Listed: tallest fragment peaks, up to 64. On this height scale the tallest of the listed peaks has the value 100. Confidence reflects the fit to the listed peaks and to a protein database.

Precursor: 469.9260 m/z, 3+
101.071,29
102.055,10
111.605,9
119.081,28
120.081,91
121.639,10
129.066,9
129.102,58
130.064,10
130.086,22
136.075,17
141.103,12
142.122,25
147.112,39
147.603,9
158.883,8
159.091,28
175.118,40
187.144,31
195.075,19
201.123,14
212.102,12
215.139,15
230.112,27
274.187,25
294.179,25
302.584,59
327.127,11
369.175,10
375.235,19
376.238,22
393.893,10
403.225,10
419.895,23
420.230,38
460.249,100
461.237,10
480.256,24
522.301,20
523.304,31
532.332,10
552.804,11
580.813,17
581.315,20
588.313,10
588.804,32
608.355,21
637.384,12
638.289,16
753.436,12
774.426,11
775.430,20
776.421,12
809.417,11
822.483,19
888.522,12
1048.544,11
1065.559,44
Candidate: ITQNETIKWFK
Confidence: 99%
Mods: none
Molecular formula: C66H102N16O18
Bonds covered: 7 of 10
Protein: 60S ribosomal protein L11 (ASPBRDRAFT_126882, A0A1L9UHX0)
Location: 158-168
Protein's organism: Aspergillus brasiliensis
Measured neutral mass: 1406.756 Da
Residues the ladder does not order: I1-T2, N4-E5, T6-I7
Annotation: {"Imm-F": 120.081, "y1-H2O": 129.102, "y8": 1065.559, "y1": 147.112, "y9-NH3++": 588.804, "a2": 187.144, "Imm-Q": 101.071, "Imm-W": 159.091, "y2": 294.179, "y3": 480.256, "y1-NH3": 130.086, "y4": 608.355, "y6": 822.483, "b2": 215.139, "y8-NH3": 1048.544, "Imm-E": 102.055, "y9-H2O++": 588.313}

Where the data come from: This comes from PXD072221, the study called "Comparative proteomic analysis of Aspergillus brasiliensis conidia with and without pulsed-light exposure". The material is from Aspergillus brasiliensis CBS 101740. Proteins briefly migrated in SDS-PAGE, excised as a single band, cysteines alkylated, trypsin digested; label-free LC-MS/MS on a Q Exactive HF. Proteins were subjected to digestion with trypsin. The instrument used was Q Exactive HF.